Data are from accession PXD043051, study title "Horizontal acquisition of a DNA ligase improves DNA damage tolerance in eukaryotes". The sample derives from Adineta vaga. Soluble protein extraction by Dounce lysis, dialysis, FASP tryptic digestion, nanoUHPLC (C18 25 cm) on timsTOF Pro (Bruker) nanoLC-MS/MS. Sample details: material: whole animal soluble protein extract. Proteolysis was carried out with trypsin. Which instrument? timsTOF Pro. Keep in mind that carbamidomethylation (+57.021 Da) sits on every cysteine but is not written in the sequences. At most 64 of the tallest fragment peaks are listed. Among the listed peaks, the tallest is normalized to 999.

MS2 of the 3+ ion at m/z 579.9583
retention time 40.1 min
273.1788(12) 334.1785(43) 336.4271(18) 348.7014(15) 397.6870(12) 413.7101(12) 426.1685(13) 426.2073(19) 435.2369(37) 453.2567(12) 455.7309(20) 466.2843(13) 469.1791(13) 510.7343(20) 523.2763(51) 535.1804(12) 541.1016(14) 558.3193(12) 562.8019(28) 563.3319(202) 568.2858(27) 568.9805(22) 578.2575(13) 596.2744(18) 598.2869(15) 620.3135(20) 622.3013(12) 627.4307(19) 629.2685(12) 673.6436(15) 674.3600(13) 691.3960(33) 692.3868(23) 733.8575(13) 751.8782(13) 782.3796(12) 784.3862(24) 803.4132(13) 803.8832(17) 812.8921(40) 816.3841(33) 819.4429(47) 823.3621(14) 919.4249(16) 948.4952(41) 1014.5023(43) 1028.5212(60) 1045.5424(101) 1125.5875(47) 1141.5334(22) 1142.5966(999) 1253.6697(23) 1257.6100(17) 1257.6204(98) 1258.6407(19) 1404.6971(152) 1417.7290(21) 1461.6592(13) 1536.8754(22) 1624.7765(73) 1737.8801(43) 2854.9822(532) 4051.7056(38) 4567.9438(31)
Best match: LGYFDPPEQQPYRK
Estimated probability: 0.99
Not ruled out: none
PTMs: none
Precursor mass error: +0.5 ppm
Explained intensity: 63%
Cleavages seen: 11 of 13
Measured neutral mass: 1736.853 Da
Assignments: 334.1785 is b3, 426.1685 is YFD internal, 466.2843 is y3, 523.2763 is y8^2+, 562.8019 is y9-H2O^2+, 563.3319 is y4, 578.2575 is b5-H2O, 596.2744 is b5, 620.3135 is y10-H2O^2+, 674.3600 is y5-NH3, 691.3960 is y5, 784.3862 is y12^2+, 803.8832 is y13-H2O^2+, 812.8921 is y13^2+, 819.4429 is y6, 919.4249 is b8, 948.4952 is y7, 1028.5212 is y8-NH3, 1045.5424 is y8, 1125.5875 is y9-NH3, 1142.5966 is y9, 1257.6204 is y10, 1404.6971 is y11, 1624.7765 is y13